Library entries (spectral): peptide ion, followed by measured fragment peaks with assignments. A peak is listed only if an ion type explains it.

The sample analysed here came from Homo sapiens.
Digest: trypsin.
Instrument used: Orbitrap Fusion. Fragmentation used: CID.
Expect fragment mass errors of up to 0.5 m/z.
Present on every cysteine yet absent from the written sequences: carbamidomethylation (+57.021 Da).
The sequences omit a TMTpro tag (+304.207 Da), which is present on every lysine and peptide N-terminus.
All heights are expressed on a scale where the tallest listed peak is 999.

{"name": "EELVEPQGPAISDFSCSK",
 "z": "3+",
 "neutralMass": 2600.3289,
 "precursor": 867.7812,
 "peaks": [[451.25, 290, "y1"], [452.32, 66, "y1 isotope"], [538.39, 192, "y2"], [677.90, 137, "b10 2+"], [698.38, 164, "y3"], [708.51, 112, "y10 2+"], [734.63, 404, "b11 2+"], [737.05, 263, "y11 2+"], [747.43, 82, "a4"], [775.46, 362, "b4"], [776.48, 76, "b4 isotope"], [785.46, 219, "y4"], [786.44, 87, "y4 isotope"], [840.58, 98, "y13-H2O 2+"], [849.64, 985, "y13 2+"], [904.51, 999, "b5"], [905.51, 378, "b5 isotope"], [909.38, 169, "b14 2+"], [932.56, 79, "y5"], [1047.46, 120, "y6"], [1129.62, 245, "b7"], [1130.59, 110, "b7 isotope"], [1134.58, 402, "y7"], [1135.58, 212, "y7 isotope"], [1186.68, 124, "b8"]]}
Chance of being right: 99%

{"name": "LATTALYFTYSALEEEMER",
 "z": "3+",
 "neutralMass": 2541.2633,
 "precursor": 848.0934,
 "peaks": [[304.14, 107, "y2"], [418.26, 59, "b1"], [435.20, 153, "y3"], [438.52, 88, "b6 2+"], [564.29, 236, "y4"], [593.37, 127, "b8 2+"], [635.03, 329, "b9-H2O 2+"], [644.06, 322, "b9 2+"], [693.28, 249, "y5"], [694.21, 74, "y5 isotope"], [716.65, 999, "b10-H2O 2+"], [725.48, 84, "b10 2+"], [760.05, 269, "b11-H2O 2+"], [762.52, 57, "b5"], [769.10, 197, "b11 2+"], [795.60, 685, "b12-H2O 2+"], [804.46, 111, "b12 2+"], [822.27, 415, "y6"], [823.28, 153, "y6 isotope"], [861.20, 395, "b13 2+"], [875.57, 201, "b6"], [876.58, 66, "b6 isotope"], [935.42, 283, "y7"], [936.44, 81, "y7 isotope"], [990.20, 154, "b15 2+"], [1006.51, 234, "y8"], [1038.61, 155, "b7"], [1039.61, 68, "b7 isotope"], [1054.71, 288, "b16 2+"], [1093.43, 206, "y9"], [1094.52, 94, "y9 isotope"], [1120.35, 229, "b17 2+"], [1449.73, 57, "b10"]]}
Chance of being right: 99%